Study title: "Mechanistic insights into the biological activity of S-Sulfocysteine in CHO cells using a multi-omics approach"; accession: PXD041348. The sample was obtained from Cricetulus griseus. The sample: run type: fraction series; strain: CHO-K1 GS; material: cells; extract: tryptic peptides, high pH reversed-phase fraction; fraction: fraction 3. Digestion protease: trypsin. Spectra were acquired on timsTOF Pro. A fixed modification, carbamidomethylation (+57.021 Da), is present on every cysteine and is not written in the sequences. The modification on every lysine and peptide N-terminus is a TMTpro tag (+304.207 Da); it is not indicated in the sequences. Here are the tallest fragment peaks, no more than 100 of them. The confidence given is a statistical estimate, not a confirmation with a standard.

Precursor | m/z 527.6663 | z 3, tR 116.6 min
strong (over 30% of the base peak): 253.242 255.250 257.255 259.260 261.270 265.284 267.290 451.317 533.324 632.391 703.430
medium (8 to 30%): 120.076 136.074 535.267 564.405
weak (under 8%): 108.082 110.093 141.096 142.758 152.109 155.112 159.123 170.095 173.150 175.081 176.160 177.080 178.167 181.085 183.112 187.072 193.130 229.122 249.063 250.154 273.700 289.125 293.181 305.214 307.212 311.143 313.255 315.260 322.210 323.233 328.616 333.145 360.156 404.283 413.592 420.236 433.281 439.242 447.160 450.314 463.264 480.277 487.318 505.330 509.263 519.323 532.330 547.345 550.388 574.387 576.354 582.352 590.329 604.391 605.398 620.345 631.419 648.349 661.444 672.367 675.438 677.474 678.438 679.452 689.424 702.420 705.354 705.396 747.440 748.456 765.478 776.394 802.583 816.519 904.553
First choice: VEVALSNIK
Reliability: almost certain, 99%
Formula: C59[13C]14H127N13[15N]4O20
Calculated mass: 1579.9794 Da
Precursor error: -1.5 ppm
Bond coverage: 8 of 8
Precursor neutral mass: 1579.977 Da
Order not fixed by the main ion series: none
Fragment assignments:
451.317 y1
564.405 y2
678.438 y3
765.478 y4
404.283 b1
533.324 b2
632.391 b3
703.430 b4
816.519 b5
748.456 y4-NH3
505.330 a2
604.391 a3
675.438 a4
305.214 cleaved tag